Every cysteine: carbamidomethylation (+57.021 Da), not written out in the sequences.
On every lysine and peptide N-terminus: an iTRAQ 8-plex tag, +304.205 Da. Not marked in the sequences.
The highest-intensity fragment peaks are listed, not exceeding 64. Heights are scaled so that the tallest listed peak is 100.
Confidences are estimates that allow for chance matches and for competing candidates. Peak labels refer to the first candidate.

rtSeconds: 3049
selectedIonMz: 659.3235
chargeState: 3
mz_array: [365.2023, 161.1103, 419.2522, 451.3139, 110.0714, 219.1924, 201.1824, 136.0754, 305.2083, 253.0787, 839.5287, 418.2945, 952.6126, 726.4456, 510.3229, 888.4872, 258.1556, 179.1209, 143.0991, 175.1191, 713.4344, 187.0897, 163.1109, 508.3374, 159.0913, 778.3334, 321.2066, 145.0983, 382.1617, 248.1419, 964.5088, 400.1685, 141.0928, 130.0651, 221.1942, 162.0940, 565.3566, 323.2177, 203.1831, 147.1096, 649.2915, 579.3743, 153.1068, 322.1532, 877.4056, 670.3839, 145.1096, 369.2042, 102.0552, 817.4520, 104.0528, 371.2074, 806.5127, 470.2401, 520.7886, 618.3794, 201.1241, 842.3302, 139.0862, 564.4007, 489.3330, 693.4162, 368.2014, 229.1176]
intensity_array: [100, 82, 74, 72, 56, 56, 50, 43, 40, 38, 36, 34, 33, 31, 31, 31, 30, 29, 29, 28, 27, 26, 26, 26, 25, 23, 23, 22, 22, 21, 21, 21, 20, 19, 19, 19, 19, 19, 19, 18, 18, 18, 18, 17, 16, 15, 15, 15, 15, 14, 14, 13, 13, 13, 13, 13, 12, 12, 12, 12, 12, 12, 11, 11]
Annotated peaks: imm(E) at 102.06 | imm(M) at 104.05 | y1 at 175.12 | y2-CH4SO at 258.16 | y2 at 322.15 | b1 at 419.25 | y5-CH4SO at 649.29 | b4 at 670.38 | y6-CH4SO at 778.33 | b5 at 817.45 | y6 at 842.33 | y7-CH4SO at 877.41 | b6 at 888.49
Interpretation: NPPGFAFVEFEDM(ox)R
Match probability: 0.90
Could also be: none found
Elemental formula: C83[13C]7H130N21[15N]O26S; Precursor error: +1.7 ppm; Bonds covered: 7 of 13; Observed mass: 1974.949 Da

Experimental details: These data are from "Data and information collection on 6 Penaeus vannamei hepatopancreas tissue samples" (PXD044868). Organism of origin: Penaeus vannamei. Conditions of this sample: material: hepatopancreas; treatment: white spot syndrome virus infection; time: 12 h post infection. The peptides result from digestion with trypsin. The instrument was Q Exactive HF.